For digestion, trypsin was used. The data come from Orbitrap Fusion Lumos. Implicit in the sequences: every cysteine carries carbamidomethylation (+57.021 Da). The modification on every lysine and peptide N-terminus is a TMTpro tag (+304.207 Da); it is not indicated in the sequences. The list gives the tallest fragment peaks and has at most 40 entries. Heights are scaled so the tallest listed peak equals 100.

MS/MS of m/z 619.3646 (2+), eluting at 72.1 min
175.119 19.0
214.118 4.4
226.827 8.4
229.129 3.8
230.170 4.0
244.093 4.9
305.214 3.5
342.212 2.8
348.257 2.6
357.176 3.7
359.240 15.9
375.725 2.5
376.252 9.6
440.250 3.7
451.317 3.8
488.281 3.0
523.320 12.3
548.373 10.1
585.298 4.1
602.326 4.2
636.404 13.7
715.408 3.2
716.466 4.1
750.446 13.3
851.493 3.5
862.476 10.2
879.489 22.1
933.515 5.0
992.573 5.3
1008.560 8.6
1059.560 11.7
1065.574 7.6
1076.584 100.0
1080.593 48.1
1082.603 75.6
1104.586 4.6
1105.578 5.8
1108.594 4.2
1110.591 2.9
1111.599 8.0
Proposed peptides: {"AFLNELAR": "confident, 99%"}
Molecular formula: C50[13C]7H93N13[15N]2O15 | Mass error: -0.4 ppm | Share of listed intensity explained: 32% | Bonds covered: 7 of 7 | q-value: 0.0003 | Measured neutral mass: 1236.715 Da
Ions assigned:
175.119 19.0 "y1"
214.118 4.4 "unknown"
226.827 8.4 "unknown"
229.129 3.8 "y2-NH3"
230.170 4.0 "unknown"
244.093 4.9 "unknown"
305.214 3.5 "intact tag"
342.212 2.8 "y3-NH3"
348.257 2.6 "a1"
357.176 3.7 "int LNE"
359.240 15.9 "y3"
375.725 2.5 "unknown"
376.252 9.6 "b1"
440.250 3.7 "unknown"
451.317 3.8 "unknown"
488.281 3.0 "y4"
523.320 12.3 "b2"
548.373 10.1 "unknown"
585.298 4.1 "y5-NH3"
602.326 4.2 "y5"
636.404 13.7 "b3"
715.408 3.2 "y6"
716.466 4.1 "unknown"
750.446 13.3 "b4"
851.493 3.5 "a5"
862.476 10.2 "y7"
879.489 22.1 "b5"
933.515 5.0 "unknown"
992.573 5.3 "b6"
1008.560 8.6 "unknown"
1059.560 11.7 "unknown"
1065.574 7.6 "unknown"
1076.584 100.0 "unknown"
1080.593 48.1 "unknown"
1082.603 75.6 "unknown"
1104.586 4.6 "unknown"
1105.578 5.8 "unknown"
1108.594 4.2 "unknown"
1110.591 2.9 "unknown"
1111.599 8.0 "unknown"